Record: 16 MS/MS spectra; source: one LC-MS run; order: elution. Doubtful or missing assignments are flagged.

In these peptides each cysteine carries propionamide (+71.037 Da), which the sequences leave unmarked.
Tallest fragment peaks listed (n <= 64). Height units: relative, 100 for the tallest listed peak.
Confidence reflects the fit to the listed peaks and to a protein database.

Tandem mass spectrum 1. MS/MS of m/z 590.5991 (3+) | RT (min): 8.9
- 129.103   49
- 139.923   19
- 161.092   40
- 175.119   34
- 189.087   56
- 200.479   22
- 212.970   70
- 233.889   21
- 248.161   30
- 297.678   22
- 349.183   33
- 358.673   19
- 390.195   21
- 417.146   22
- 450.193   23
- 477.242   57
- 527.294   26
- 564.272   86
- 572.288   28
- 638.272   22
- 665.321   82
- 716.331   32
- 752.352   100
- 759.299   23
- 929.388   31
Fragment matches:
175.119: y(1)+ +R
349.183: y(3)+ +SS
477.242: y(4)+ +Q
564.272: y(5)+ +S
665.321: y(6)+ +T
752.352: y(7)+ +S
189.087: b(2)+ +ST
929.388: b(9)-H2O+
638.272: b(13)-H2O++
161.092: a(2)+
Rank 1: STPKEDDSSASTSQSSR (confidence 0.90)

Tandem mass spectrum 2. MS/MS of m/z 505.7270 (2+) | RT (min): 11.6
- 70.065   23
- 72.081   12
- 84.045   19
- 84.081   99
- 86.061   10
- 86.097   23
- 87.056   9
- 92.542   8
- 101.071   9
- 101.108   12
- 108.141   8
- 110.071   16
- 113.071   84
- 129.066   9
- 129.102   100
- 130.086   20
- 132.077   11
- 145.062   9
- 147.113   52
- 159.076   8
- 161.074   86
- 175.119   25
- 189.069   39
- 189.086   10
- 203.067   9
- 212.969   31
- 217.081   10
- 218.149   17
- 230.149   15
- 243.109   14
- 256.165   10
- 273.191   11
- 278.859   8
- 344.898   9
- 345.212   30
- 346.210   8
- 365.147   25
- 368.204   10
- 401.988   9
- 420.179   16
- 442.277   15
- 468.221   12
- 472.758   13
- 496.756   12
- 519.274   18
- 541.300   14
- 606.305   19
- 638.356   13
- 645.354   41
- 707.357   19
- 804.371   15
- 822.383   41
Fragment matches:
147.113: y(1)+ +K
345.212: y(3)+ +PT
519.274: y(5)+ +SS
606.305: y(6)+ +S
707.357: y(7)+ +T
822.383: y(8)+ +D
189.069: b(2)+ +GM
129.102: y(1)-H2O+
130.086: y(1)-NH3+
230.149: y(2)-H2O+
804.371: y(8)-H2O+
161.074: a(2)+
70.065: immonium P
84.081: immonium K-NH3
101.108: immonium K
Rank 1: GMDTSSSPTK (confidence 0.99)

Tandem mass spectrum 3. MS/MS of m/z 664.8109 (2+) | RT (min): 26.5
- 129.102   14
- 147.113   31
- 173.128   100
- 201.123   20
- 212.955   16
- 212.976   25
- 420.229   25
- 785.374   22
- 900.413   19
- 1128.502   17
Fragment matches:
147.113: y(1)+ +K
420.229: y(3)+ +CV
785.374: y(6)+ +TTY
900.413: y(7)+ +D
1128.502: y(9)+ +NN
201.123: b(2)+ +SI
129.102: y(1)-H2O+
173.128: a(2)+
Rank 1: SINNDTTYCVK (confidence 0.99)

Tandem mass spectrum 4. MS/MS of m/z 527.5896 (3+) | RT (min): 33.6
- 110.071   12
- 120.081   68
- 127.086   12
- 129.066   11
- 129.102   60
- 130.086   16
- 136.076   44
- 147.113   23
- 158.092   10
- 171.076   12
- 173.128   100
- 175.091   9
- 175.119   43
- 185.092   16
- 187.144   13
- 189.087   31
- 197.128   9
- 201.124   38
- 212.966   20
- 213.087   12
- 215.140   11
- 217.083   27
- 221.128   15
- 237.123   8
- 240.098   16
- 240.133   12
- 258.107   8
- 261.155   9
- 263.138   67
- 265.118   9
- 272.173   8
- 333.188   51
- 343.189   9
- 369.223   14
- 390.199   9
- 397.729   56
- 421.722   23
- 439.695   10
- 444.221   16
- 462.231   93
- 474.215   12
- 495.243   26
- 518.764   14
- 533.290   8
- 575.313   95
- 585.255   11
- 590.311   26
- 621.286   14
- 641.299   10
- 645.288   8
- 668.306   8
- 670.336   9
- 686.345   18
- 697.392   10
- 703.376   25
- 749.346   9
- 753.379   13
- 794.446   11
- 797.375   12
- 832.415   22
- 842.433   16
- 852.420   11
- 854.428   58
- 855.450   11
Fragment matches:
175.119: y(1)+ +R
333.188: y(3)+ +SA
462.231: y(4)+ +E
575.313: y(5)+ +L
703.376: y(6)+ +Q
832.415: y(7)+ +E
217.083: b(2)+ +SE
474.215: b(4)+ +KE
621.286: b(5)+ +F
749.346: b(6)+ +Q
439.695: b(7)++ +E
668.306: b(11)++
158.092: y(1)-NH3+
444.221: y(4)-H2O+
686.345: y(6)-NH3+
343.189: y(6)-H2O++
189.087: a(2)+
120.081: immonium F
Rank 1: SEKEFQEQLESAR (confidence 0.99)

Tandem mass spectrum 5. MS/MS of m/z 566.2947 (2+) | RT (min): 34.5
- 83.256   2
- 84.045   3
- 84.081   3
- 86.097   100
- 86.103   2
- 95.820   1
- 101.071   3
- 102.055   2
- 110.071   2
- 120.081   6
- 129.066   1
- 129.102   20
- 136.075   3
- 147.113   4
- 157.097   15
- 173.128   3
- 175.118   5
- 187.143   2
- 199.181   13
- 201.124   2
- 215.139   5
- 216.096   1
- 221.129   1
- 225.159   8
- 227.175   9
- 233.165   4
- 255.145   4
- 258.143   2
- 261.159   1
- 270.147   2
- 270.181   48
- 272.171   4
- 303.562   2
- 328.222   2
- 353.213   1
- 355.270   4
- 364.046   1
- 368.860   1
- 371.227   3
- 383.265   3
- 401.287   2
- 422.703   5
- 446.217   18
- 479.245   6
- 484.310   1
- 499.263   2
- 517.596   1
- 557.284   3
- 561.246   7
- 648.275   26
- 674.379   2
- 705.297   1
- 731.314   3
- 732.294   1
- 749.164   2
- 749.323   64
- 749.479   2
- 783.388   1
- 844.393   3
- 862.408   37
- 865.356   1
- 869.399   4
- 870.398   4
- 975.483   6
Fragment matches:
175.118: y(1)+ +R
272.171: y(2)+ +P
446.217: y(3)+ +C
561.246: y(4)+ +D
648.275: y(5)+ +S
749.323: y(6)+ +T
862.408: y(7)+ +L
975.483: y(8)+ +I
157.097: b(2)+ +GV
270.181: b(3)+ +I
383.265: b(4)+ +L
484.310: b(5)+ +T
255.145: y(2)-NH3+
731.314: y(6)-H2O+
732.294: y(6)-NH3+
844.393: y(7)-H2O+
422.703: y(7)-H2O++
479.245: y(8)-H2O++
129.102: a(2)+
355.270: a(4)+
557.284: precursor-H2O++
187.143: int. LT-CO
199.181: int. IL-CO
215.139: int. LT
227.175: int. IL
328.222: int. ILT
86.097: immonium L/I
Rank 1: GVILTSDCPR (confidence 0.99)

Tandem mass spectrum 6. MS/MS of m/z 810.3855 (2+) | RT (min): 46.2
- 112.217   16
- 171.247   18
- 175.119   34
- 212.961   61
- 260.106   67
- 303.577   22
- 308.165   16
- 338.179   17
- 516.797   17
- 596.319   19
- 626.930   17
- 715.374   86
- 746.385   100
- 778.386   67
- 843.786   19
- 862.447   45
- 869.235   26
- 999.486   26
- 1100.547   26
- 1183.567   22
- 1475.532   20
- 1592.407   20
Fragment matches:
175.119: y(1)+ +R
715.374: y(7)+
862.447: y(8)+ +F
1100.547: y(10)+ +TH
260.106: b(2)+ +MQ
778.386: precursor-CH4SO++
Rank 1: MQIM(ox)THFPGAISDR (confidence 0.90)

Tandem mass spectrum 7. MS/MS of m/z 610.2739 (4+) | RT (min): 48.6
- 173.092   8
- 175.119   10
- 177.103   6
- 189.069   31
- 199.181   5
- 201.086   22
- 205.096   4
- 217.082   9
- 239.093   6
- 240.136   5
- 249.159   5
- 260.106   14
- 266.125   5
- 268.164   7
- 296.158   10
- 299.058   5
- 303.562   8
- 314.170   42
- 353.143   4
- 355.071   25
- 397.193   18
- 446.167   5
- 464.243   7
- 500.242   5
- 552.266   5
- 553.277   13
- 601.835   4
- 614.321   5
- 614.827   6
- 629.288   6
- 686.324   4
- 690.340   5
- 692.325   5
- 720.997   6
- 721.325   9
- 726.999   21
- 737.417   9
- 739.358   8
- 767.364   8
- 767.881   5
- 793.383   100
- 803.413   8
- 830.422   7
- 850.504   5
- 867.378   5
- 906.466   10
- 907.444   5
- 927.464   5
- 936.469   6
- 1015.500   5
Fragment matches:
629.288: y(6)+
767.364: y(13)++
726.999: y(20)+++
189.069: b(2)+ +MG
260.106: b(3)+ +A
217.082: y(2)-H2O+
Rank 1: MGAPGSGM(ox)AEYLFDKHTLGHSES (confidence 0.60)

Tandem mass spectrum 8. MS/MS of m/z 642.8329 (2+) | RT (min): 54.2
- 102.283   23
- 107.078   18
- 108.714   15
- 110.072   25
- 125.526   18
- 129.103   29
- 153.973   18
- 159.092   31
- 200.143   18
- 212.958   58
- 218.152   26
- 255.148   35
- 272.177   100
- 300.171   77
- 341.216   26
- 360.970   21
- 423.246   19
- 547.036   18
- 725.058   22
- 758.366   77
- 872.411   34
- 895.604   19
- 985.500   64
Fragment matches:
218.152: y(2)+ +AK
758.366: y(7)+
872.411: y(8)+ +N
985.500: y(9)+ +L
300.171: b(2)+ +WL
129.103: y(1)-H2O+
272.177: a(2)+
159.092: immonium W
Rank 1: WLLNPADQEAK (confidence 0.90)

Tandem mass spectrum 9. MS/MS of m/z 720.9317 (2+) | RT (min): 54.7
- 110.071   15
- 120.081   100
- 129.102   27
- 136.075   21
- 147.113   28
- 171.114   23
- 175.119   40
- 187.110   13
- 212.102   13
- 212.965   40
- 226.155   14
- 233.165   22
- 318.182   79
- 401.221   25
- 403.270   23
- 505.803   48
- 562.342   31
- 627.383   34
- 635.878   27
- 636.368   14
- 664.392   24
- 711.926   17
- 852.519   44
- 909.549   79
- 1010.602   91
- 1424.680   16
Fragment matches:
175.119: y(1)+ +R
627.383: y(5)+
852.519: y(7)+ +PK
909.549: y(8)+ +G
1010.602: y(9)+ +T
505.803: y(9)++
562.342: y(10)++ +I
635.878: y(11)++ +F
664.392: y(12)++ +G
171.114: b(2)+ +IG
318.182: b(3)+ +F
711.926: precursor-H2O++
226.155: int. PK
120.081: immonium F
Rank 1: IGFITGPKPLIER (confidence 0.99)

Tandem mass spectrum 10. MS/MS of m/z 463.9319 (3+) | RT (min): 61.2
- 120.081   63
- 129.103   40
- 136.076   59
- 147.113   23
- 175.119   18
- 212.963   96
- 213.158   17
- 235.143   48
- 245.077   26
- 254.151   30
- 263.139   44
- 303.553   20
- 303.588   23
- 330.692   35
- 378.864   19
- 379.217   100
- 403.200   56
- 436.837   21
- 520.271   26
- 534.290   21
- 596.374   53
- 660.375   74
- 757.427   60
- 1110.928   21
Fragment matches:
147.113: y(1)+ +K
660.375: y(6)+
330.692: y(6)++
757.427: y(7)+ +P
379.217: y(7)++
263.139: b(2)+ +YV
534.290: b(5)+ +ISA
129.103: y(1)-H2O+
596.374: y(6)-CH4SO+
235.143: a(2)+
213.158: int. VI
136.076: immonium Y
Rank 1: YVISAVPPVLGM(ox)K (confidence 0.90)

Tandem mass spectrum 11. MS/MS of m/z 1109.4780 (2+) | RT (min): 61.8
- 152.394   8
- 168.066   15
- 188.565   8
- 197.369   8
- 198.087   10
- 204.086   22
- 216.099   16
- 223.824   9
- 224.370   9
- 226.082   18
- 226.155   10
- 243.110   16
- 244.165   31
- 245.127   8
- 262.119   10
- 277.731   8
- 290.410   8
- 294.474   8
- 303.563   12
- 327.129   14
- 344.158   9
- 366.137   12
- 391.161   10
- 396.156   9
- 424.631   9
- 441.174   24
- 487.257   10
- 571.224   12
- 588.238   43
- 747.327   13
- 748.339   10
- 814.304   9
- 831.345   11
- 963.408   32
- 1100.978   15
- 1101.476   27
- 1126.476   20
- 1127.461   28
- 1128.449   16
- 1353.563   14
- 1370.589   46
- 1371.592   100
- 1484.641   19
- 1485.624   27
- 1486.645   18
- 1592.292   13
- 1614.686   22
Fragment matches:
244.165: y(2)+ +PK
487.257: y(4)+ +NE
747.327: y(6)+ +ME
963.408: y(8)+ +SE
1126.476: y(9)+ +Y
1370.589: y(11)+ +PF
1484.641: y(12)+ +N
243.110: b(2)+ +QN
344.158: b(3)+ +T
226.155: y(2)-H2O+
1353.563: y(11)-NH3+
226.082: b(2)-NH3+
327.129: b(3)-NH3+
441.174: b(4)-NH3+
588.238: b(5)-NH3+
1100.978: precursor-NH3++
391.161: int. NFE
1101.476: precursor-NH3++ 13C
Rank 1: QNTNFENPFYSEMENEPK (confidence 0.99)

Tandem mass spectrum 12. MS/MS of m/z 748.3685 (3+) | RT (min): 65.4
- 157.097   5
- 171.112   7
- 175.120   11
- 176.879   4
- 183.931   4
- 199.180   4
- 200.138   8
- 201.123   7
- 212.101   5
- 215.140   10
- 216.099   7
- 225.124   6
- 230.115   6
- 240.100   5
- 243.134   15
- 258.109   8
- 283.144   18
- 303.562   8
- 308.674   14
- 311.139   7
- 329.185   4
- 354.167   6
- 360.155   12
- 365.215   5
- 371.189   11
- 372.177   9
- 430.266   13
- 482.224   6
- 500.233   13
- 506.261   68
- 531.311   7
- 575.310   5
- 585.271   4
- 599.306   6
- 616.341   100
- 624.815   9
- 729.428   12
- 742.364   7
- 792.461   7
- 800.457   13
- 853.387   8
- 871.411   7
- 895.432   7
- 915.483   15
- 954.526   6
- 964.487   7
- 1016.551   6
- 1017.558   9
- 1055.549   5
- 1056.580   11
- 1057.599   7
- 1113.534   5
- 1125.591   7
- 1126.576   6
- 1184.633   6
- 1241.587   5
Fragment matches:
175.120: y(1)+ +R
616.341: y(6)+
308.674: y(6)++
729.428: y(7)+ +L
365.215: y(7)++
800.457: y(8)+ +A
915.483: y(9)+ +D
1016.551: y(10)+ +T
243.134: b(2)+ +LE
371.189: b(3)+ +Q
500.233: b(4)+ +E
742.364: b(6)+ +IE
871.411: b(7)+ +E
1113.534: b(9)+ +LE
599.306: y(6)-NH3+
1241.587: y(12)-H2O+
225.124: b(2)-H2O+
354.167: b(3)-NH3+
482.224: b(4)-H2O+
853.387: b(7)-H2O+
215.140: a(2)+
216.099: int. NT
230.115: int. EQ-CO
240.100: int. EQ-H2O
258.109: int. EQ
372.177: int. EIE
Rank 1: LEQEIEELENTDALPTATAR (confidence 0.90)

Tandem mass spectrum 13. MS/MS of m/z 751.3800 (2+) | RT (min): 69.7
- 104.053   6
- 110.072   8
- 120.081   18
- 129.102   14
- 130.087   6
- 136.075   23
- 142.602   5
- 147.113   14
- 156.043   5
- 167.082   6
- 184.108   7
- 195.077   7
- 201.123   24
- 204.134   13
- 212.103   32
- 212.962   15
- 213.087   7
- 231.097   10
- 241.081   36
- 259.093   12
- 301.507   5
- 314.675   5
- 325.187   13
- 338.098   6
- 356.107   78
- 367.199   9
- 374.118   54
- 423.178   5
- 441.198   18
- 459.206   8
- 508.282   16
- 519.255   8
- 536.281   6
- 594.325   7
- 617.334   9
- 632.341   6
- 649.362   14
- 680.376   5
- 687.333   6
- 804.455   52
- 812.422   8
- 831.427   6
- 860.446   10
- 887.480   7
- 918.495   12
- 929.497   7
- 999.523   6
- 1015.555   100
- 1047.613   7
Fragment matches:
147.113: y(1)+ +K
204.134: y(2)+ +G
367.199: y(3)+ +Y
594.325: y(5)+ +NL
804.455: y(7)+ +PL
918.495: y(8)+ +N
1015.555: y(9)+ +P
508.282: y(9)++
259.093: b(2)+ +EE
374.118: b(3)+ +D
129.102: y(1)-H2O+
130.087: y(1)-NH3+
241.081: b(2)-H2O+
356.107: b(3)-H2O+
231.097: a(2)+
184.108: int. PN-CO
212.103: int. PN
325.187: int. IPN
536.281: int. PNPLN
649.362: int. PNPLNL
136.075: immonium Y
Rank 1: EEDIPNPLNLYGK (confidence 0.99)

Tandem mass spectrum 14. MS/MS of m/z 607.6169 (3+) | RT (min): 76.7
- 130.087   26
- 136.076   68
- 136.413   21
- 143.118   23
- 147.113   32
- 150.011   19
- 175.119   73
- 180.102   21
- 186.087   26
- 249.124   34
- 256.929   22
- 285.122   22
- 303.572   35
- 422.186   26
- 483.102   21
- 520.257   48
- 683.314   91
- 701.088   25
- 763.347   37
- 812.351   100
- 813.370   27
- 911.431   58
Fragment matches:
175.119: y(1)+ +R
520.257: y(4)+ +VMD
683.314: y(5)+ +Y
911.431: y(7)+ +VE
763.347: b(7)+
136.076: immonium Y
Rank 1: LM(ox)FNSPGFVEYVMDR (confidence 0.90)

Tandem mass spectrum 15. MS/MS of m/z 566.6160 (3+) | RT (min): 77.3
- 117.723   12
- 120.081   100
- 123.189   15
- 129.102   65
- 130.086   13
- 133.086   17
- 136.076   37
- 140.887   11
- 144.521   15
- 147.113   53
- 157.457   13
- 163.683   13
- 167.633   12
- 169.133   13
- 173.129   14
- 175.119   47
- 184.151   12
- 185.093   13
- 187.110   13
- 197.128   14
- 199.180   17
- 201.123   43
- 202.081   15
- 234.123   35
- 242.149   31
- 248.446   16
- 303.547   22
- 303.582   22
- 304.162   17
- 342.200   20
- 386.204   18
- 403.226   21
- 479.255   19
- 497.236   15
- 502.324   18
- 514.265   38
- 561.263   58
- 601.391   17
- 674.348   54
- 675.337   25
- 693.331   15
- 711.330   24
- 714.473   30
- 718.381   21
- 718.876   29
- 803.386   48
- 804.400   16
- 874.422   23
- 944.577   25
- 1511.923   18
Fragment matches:
175.119: y(1)+ +R
304.162: y(2)+ +E
561.263: y(4)+ +EQ
674.348: y(5)+ +L
803.386: y(6)+ +E
874.422: y(7)+ +A
711.330: b(8)+
242.149: int. LAG
Rank 1: GPADLAGELAELEQER (confidence 0.90)
Likely interfering peptide: ISNAQLQTELVEILK [z=3] - y(1)+ 147.113, b(2)+ 201.123, b(4)+ 386.204, y(4)+ 502.324, b(5)+ 514.265, y(5)+ 601.391, y(6)+ 714.473

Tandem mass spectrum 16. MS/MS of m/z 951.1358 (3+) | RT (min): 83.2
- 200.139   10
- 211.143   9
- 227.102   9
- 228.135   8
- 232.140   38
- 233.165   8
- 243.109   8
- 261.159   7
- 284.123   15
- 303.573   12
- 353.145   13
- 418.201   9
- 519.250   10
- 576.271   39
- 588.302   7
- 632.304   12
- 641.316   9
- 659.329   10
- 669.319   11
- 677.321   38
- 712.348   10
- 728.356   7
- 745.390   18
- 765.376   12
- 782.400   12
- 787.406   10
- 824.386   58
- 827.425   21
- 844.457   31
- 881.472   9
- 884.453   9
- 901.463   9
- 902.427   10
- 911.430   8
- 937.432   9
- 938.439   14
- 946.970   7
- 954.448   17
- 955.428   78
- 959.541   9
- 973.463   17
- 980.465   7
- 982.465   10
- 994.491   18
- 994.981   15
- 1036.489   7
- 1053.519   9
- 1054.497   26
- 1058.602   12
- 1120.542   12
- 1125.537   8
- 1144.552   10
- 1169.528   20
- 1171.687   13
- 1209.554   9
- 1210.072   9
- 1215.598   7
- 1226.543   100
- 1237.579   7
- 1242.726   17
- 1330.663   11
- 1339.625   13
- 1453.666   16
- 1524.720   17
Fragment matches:
232.140: y(2)+ +GR
418.201: y(4)+ +AD
519.250: y(5)+ +T
576.271: y(6)+ +G
677.321: y(7)+ +T
824.386: y(8)+ +F
955.428: y(9)+ +M
1054.497: y(10)+ +V
1169.528: y(11)+ +D
1226.543: y(12)+ +G
1339.625: y(13)+ +I
1453.666: y(14)+ +N
1524.720: y(15)+ +A
261.159: b(2)+ +LF
632.304: b(5)+ +ENQ
745.390: b(6)+ +L
844.457: b(7)+ +V
901.463: b(8)+ +G
937.432: y(9)-H2O+
1036.489: y(10)-H2O+
728.356: b(6)-NH3+
827.425: b(7)-NH3+
884.453: b(8)-NH3+
233.165: a(2)+
200.139: int. NI-CO
227.102: int. PE
228.135: int. NI
243.109: int. NQ
284.123: int. GPE
Rank 1: LFENQLVGPESIANIGDVMFTGTADGR (confidence 0.99)
Likely interfering peptide: SLTDELALVDVLEDKLK [z=2] - y(8)+ 959.541, y(9)+ 1058.602, y(10)+ 1171.687, y(11)+ 1242.726

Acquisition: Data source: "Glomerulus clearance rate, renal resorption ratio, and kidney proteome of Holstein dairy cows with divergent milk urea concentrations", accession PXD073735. Organism(s): Bos taurus. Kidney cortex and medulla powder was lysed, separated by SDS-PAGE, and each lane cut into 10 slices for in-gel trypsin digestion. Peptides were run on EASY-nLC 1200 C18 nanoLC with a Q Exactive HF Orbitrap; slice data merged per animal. Conditions of this sample: strain: German Holstein; material: kidney cortex and medulla; medium: total mixed ration, 15% crude protein. Proteins were subjected to digestion with trypsin. Mass spectrometer: Q Exactive HF.